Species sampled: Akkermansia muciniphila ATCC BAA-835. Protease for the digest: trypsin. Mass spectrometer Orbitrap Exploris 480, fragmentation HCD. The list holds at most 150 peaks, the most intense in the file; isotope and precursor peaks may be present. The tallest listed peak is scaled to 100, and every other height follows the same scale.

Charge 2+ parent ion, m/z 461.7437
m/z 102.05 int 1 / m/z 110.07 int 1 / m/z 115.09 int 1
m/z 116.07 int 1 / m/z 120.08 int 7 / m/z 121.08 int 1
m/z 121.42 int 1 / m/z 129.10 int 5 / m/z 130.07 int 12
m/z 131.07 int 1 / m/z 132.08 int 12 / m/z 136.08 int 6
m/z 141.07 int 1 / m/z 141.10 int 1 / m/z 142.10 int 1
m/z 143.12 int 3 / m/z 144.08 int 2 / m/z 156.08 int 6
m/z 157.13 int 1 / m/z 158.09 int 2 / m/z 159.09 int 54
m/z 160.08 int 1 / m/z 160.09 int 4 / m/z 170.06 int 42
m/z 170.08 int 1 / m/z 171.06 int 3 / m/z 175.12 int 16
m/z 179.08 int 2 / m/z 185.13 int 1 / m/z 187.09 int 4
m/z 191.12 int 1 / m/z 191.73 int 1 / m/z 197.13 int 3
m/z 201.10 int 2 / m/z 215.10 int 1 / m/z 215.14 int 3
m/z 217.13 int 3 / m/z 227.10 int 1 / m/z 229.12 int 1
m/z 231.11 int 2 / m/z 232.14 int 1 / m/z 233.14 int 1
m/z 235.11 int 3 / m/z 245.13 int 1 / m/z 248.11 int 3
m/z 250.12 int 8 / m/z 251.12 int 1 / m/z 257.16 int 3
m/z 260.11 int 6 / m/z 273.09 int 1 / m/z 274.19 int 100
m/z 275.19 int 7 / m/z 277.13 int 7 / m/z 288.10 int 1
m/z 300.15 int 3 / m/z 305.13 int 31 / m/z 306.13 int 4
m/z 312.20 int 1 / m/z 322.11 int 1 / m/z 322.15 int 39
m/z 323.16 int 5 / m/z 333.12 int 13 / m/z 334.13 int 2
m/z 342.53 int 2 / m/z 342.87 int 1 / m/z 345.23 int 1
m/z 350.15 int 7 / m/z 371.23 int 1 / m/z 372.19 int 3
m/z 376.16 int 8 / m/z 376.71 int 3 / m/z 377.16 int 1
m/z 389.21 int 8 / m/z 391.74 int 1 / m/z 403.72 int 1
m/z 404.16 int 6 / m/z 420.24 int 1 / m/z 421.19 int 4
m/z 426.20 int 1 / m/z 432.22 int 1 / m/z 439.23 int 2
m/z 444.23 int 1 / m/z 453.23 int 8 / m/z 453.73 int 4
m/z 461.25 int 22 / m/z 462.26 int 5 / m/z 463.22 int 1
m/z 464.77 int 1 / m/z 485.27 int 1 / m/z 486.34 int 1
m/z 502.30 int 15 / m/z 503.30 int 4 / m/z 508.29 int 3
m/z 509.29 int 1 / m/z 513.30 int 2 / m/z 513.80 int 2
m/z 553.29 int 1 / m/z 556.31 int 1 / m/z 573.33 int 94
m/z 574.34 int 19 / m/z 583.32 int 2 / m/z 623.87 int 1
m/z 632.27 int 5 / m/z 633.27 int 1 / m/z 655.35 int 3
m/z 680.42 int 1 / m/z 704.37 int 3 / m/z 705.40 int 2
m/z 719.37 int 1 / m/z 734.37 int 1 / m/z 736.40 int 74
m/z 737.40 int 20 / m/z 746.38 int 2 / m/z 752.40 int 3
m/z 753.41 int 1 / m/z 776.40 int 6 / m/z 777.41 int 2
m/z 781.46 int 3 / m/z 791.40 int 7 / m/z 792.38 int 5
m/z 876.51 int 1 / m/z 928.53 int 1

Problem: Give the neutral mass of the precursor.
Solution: Multiplying (m/z − 1.00728) by 2 gives a neutral mass of 921.473 Da.

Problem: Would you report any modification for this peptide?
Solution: No reportable modification.

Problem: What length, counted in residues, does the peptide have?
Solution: A total of 7 residues.

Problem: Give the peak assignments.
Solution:
175.12,y1
274.19,y2
389.21,y3
502.30,y4
573.33,y5
736.40,y6
350.15,b2
421.19,b3
158.09,y1-NH3
257.16,y2-NH3
372.19,y3-NH3
485.27,y4-NH3
556.31,y5-NH3
719.37,y6-NH3
322.15,a2
453.23,precursor-NH3++
157.13,int AL-CO
185.13,int AL
215.10,int DV
229.12,int LD
235.11,int YA
300.15,int ALD
463.22,int YALD
136.08,immonium Y
159.09,immonium W
160.09,immonium W iso1
275.19,y2 iso1
323.16,a2 iso1
453.73,precursor-NH3++ iso1
503.30,y4 iso1
574.34,y5 iso1
737.40,y6 iso1

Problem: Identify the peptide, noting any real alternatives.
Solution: WYALDVR (99%)

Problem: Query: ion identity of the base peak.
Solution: The peak at m/z 274.19 is the ion y2, which here means the last 2 residues (VR), charge 1+.